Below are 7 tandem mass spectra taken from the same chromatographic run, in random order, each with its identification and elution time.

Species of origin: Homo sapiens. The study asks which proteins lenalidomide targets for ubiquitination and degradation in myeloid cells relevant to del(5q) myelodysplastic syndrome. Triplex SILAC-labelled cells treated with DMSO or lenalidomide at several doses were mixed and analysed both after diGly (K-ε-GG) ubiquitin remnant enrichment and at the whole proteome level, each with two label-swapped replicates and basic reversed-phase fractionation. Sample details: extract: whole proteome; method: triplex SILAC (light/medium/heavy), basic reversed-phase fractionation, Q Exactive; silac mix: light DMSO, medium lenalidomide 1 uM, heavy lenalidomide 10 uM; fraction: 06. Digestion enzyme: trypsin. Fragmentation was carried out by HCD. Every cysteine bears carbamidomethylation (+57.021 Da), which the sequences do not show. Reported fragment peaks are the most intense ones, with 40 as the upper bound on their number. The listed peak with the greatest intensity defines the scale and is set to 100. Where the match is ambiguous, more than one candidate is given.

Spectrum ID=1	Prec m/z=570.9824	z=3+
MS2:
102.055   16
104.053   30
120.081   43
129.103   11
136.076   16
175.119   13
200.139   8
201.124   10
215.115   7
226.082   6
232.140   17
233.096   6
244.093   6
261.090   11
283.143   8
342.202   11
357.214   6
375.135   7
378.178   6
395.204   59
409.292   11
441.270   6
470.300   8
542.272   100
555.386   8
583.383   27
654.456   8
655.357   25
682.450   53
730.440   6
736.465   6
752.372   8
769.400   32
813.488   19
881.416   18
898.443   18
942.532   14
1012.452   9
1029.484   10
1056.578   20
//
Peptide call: KLDLLVMENLFYGR
Confidence: 0.99
Matched peaks: 542.27 -> y4 | 395.20 -> y3 | 682.45 -> b6 | 120.08 -> imm(F) | 769.40 -> y6 | 104.05 -> imm(M) | 583.38 -> b5 | 655.36 -> y5 | 1056.58 -> b9 | 813.49 -> b7 | 898.44 -> y7 | 881.42 -> y7-NH3 | 232.14 -> y2 | 102.06 -> imm(E) | 136.08 -> imm(Y) | 942.53 -> b8 | 175.12 -> y1 | 261.09 -> internal ME | 342.20 -> internal LDL | 1029.48 -> y8 | 1012.45 -> y8-NH3 | 555.39 -> a5 | 470.30 -> b4 | 654.46 -> a6 | 752.37 -> y6-NH3 | 215.12 -> y2-NH3 | 375.14 -> internal MEN | 441.27 -> internal DLLV | 226.08 -> internal EN-H2O | 378.18 -> y3-NH3 | 357.21 -> b3 | 233.10 -> internal ME-CO | 244.09 -> internal EN
Retention time: 92.0 min

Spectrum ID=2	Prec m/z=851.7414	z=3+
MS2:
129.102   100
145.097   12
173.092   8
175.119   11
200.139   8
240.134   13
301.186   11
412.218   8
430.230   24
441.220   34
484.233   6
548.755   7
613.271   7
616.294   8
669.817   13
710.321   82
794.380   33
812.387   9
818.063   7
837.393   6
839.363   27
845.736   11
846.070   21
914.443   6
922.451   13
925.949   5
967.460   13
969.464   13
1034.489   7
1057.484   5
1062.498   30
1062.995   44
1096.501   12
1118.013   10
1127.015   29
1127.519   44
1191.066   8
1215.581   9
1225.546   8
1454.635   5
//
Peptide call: TAKEGESNLGLDLEEKEPGDHER
Confidence: 0.99
Matched peaks: 710.32 -> y6 | 1127.52 -> y20(2+) M+1 | 1063.00 -> y19(2+) M+1 | 441.22 -> y3 | 794.38 -> y21(3+) | 1062.50 -> y19(2+) | 1127.02 -> y20(2+) | 839.36 -> y7 | 430.23 -> b4 | 846.07 -> parent-NH3(3+) | 969.46 -> y17(2+) | 967.46 -> y8 | 922.45 -> b17(2+) | 669.82 -> y11(2+) | 1096.50 -> y9 | 145.10 -> a2 | 301.19 -> b3 | 845.74 -> parent-H2O(3+) | 175.12 -> y1 | 1118.01 -> y20-H2O(2+) | 812.39 -> y14(2+) | 1215.58 -> b12 | 1225.55 -> y10 | 1191.07 -> y21(2+) | 173.09 -> b2 | 616.29 -> b6 | 412.22 -> b4-H2O | 200.14 -> internal AK | 818.06 -> y22(3+) | 548.76 -> y9(2+) | 613.27 -> y5 | 484.23 -> y8(2+) | 925.95 -> y16(2+)
Retention time: 36.4 min

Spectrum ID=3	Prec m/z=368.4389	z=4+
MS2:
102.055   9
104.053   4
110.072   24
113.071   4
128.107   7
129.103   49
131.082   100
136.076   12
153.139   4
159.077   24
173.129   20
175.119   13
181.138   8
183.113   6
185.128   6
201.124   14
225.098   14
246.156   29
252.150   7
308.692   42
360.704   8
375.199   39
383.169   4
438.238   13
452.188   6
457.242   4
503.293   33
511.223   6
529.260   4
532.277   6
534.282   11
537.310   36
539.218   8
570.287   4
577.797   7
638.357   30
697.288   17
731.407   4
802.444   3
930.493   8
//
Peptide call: SASASHQADIKEAR
Confidence: 0.99
Matched peaks: 131.08 -> a2 | 308.69 -> y5(2+) | 375.20 -> y3 | 503.29 -> y4 | 246.16 -> y2 | 110.07 -> imm(H) | 159.08 -> b2 | 225.10 -> internal SH | 175.12 -> y1 | 534.28 -> y9(2+) | 102.06 -> imm(E) | 930.49 -> y8 | 577.80 -> y10(2+) | 252.15 -> y4(2+) | 452.19 -> internal HQAD | 731.41 -> y6 | 383.17 -> internal SASH | 457.24 -> y8-NH3(2+) | 802.44 -> y7
Retention time: 14.0 min

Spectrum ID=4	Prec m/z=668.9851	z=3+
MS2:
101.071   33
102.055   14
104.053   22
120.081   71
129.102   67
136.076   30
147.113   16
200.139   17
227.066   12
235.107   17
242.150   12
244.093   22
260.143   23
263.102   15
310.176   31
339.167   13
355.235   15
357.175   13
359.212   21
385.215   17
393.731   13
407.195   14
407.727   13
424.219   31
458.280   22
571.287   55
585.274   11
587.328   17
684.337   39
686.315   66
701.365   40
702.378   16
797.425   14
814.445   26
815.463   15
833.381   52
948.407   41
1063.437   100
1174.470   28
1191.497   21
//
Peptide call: MKVVENLQDDFDFNYK
Confidence: 0.99
Matched peaks: 1063.44 -> y8 | 120.08 -> imm(F) | 129.10 -> y1-H2O | 686.32 -> y5 | 571.29 -> y4 | 833.38 -> y6 | 948.41 -> y7 | 701.37 -> b6 | 684.34 -> b6-NH3 | 101.07 -> imm(Q) | 310.18 -> y2 | 424.22 -> y3 | 136.08 -> imm(Y) | 1174.47 -> y9-NH3 | 814.45 -> b7 | 260.14 -> b2 | 104.05 -> imm(M) | 244.09 -> internal EN | 458.28 -> b4 | 359.21 -> b3 | 1191.50 -> y9 | 235.11 -> internal DF-CO | 587.33 -> b5 | 147.11 -> y1 | 263.10 -> internal DF | 797.43 -> b7-NH3 | 102.06 -> imm(E) | 407.20 -> y3-NH3 | 339.17 -> internal ENL-H2O | 357.18 -> internal ENL | 407.73 -> b7(2+) | 242.15 -> internal LQ
Retention time: 68.8 min

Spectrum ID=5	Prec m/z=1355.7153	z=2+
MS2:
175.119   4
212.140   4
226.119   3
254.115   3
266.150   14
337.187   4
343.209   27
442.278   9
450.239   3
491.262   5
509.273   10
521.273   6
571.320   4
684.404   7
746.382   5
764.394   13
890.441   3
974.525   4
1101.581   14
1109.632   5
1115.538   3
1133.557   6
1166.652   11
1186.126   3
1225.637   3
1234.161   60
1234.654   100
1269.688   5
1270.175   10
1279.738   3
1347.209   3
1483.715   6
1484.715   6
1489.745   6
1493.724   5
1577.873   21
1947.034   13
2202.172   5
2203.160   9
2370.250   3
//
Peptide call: ATAPPAPSAPNSAPSNLGPQTVLEVPAR
Confidence: 0.99
Matched peaks: 1234.65 -> y25(2+) M+1 | 1234.16 -> y25(2+) | 343.21 -> y3 | 1577.87 -> y15 | 1101.58 -> y22(2+) | 266.15 -> internal APP | 1947.03 -> y19 | 764.39 -> b9 | 1166.65 -> y11 | 509.27 -> b6 | 2203.16 -> y22 M+1 | 442.28 -> y4 | 684.40 -> y6 | 521.27 -> internal PPAPSA | 1133.56 -> b13 | 746.38 -> b9-H2O | 2202.17 -> y22 | 1109.63 -> y10 | 491.26 -> b6-H2O | 337.19 -> internal APPA | 175.12 -> y1 | 571.32 -> y5 | 226.12 -> b3-H2O | 1225.64 -> y25-NH3(2+) | 2370.25 -> y24 | 450.24 -> internal PPAPS | 1279.74 -> y12 | 1347.21 -> parent-NH3(2+)
Retention time: 68.3 min

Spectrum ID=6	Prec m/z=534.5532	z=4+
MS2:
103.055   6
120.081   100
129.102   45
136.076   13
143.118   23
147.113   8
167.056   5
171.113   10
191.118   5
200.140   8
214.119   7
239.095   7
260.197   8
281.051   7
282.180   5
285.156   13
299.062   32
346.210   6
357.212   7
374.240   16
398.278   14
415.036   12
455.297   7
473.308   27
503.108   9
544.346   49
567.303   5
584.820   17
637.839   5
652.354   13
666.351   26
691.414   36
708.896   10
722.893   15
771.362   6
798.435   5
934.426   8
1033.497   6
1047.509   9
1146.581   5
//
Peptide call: GLKVGIDDVRDYLFAVNIK
Confidence: 0.99
Matched peaks: 120.08 -> imm(F) | 544.35 -> y5 | 129.10 -> y1-H2O | 691.41 -> y6 | 473.31 -> y4 | 666.35 -> b12(2+) | 143.12 -> a2 | 584.82 -> b11(2+) | 374.24 -> y3 | 722.89 -> b13(2+) | 398.28 -> b4 | 285.16 -> internal AVN | 136.08 -> imm(Y) | 171.11 -> b2 | 260.20 -> y2 | 147.11 -> y1 | 455.30 -> b5 | 214.12 -> internal VN | 357.21 -> y3-NH3 | 346.21 -> y6(2+) | 798.44 -> b8 | 282.18 -> b3-NH3
Retention time: 85.7 min

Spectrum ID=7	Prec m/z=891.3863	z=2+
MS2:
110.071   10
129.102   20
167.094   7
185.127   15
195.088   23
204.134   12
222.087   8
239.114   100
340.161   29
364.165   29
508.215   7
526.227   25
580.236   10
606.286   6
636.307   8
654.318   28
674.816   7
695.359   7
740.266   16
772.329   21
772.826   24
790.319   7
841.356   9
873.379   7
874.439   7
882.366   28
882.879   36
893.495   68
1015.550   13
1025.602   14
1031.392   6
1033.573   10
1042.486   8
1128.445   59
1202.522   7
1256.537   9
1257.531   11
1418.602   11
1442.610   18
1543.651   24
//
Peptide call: THTGEKPYQCSECGK
Confidence: 0.99
Matched peaks: 239.11 -> b2 | 1128.45 -> y9 | 882.88 -> parent-NH3(2+) | 364.17 -> y3 | 340.16 -> b3 | 654.32 -> b6 | 526.23 -> b5 | 772.83 -> y13(2+) M+1 | 1543.65 -> y13 | 772.33 -> y13(2+) | 129.10 -> y1-H2O | 1442.61 -> y12 | 740.27 -> y6 | 204.13 -> y2 | 1257.53 -> y10 M+1 | 1418.60 -> b12 | 580.24 -> y5 | 110.07 -> imm(H) | 1256.54 -> y10 | 1042.49 -> b9 | 636.31 -> b6-H2O | 508.22 -> b5-H2O | 1202.52 -> b10 | 1031.39 -> y8
Retention time: 13.7 min